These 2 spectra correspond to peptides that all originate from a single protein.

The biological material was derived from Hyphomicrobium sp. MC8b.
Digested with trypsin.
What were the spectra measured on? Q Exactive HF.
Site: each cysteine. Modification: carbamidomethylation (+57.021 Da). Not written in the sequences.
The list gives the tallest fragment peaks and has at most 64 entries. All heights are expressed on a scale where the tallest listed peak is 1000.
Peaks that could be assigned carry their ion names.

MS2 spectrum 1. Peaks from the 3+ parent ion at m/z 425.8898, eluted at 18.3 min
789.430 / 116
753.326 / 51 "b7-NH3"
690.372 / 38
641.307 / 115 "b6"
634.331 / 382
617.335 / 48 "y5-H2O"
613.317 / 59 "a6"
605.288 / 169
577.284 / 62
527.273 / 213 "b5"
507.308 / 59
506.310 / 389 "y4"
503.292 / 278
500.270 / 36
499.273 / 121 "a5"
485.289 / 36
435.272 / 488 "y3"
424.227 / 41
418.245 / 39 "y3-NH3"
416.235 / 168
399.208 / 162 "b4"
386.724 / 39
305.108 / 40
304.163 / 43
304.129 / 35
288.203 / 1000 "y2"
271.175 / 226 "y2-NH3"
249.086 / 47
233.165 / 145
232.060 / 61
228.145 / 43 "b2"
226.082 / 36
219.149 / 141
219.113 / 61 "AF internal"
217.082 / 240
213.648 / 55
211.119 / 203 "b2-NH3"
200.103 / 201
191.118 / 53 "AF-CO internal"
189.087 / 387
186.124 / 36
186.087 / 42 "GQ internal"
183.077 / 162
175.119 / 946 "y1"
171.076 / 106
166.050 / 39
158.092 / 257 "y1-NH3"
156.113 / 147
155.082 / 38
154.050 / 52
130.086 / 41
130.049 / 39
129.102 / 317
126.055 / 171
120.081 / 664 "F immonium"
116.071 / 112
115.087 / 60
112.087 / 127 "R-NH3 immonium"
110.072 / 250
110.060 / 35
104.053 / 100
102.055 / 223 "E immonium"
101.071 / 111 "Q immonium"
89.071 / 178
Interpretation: ARNGQNEAFLR
Confidence: secure
Runners-up: none close

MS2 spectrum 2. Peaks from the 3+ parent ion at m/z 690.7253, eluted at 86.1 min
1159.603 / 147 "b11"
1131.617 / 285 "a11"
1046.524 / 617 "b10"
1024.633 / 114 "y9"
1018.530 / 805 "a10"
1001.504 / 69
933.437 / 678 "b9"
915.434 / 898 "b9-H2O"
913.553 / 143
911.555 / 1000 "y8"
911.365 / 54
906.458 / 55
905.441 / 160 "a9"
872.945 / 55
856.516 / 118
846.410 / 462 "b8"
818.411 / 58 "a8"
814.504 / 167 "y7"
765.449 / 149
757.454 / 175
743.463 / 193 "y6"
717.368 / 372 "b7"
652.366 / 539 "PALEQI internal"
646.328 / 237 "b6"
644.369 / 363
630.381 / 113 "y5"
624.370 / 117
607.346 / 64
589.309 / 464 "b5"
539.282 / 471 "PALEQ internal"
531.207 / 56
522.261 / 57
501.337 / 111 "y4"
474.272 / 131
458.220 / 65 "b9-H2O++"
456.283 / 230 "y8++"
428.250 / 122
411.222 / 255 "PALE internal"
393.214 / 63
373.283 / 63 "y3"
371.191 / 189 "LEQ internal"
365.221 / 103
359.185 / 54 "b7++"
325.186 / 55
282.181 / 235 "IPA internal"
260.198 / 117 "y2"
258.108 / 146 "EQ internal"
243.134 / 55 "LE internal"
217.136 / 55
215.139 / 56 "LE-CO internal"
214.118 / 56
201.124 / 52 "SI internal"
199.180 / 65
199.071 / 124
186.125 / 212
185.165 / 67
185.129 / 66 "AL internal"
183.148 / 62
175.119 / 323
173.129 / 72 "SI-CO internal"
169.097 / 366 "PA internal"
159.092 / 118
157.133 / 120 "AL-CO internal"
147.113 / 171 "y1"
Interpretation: RFGLDGAESIIPALEQIIK
Confidence: secure
Runners-up: none close

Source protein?
2-oxoglutarate dehydrogenase E1 component (SAMN04488557_3219, A0A1I7NSH7, Hyphomicrobium facile).

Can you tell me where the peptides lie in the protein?
ARNGQNEAFLR (2-12), RFGLDGAESIIPALEQIIK (262-280).

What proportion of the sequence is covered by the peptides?
The coverage comes to 30 of 987 residues, or 3%.